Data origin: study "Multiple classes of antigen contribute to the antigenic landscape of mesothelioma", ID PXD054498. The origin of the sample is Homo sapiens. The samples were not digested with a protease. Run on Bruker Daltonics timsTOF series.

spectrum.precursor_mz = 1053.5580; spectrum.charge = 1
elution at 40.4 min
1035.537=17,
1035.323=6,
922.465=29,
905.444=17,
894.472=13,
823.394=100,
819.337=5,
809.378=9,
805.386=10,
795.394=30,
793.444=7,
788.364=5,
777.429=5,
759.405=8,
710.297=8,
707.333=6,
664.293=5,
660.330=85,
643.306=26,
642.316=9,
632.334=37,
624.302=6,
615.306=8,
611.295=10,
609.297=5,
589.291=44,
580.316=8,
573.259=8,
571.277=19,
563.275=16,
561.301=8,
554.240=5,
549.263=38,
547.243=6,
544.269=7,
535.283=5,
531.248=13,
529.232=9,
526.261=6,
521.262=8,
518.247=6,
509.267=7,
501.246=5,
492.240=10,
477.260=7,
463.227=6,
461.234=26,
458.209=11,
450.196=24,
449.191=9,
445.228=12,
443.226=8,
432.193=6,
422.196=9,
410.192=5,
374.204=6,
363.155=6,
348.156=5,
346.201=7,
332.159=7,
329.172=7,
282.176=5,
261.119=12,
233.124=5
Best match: PYISQAYVI, almost certain
Mods: none
Calculated monoisotopic mass: 1052.5542 Da
Precursor mass error: -3.3 ppm
Share of listed intensity explained: 62%
Bond coverage: 7 of 8
Protein: Multifunctional procollagen lysine hydroxylase and glycosyltransferase LH3 (PLOD3, O60568)
Protein positions: 459-467
Residues the ladder does not order: P1-Y2
Peak assignments: 233.124: a2, 261.119: b2, 374.204: b3, 443.226: b4-H2O, 450.196: int. SQAY, 461.234: b4, 492.240: int. YISQ, 561.301: a5, 571.277: b5-H2O, 589.291: b5, 632.334: a6, 642.316: b6-H2O, 643.306: b6-NH3, 660.330: b6, 793.444: y7, 795.394: a7, 805.386: b7-H2O, 823.394: b7, 894.472: a8, 905.444: b8-NH3, 922.465: b8, 1035.537: prec-H2O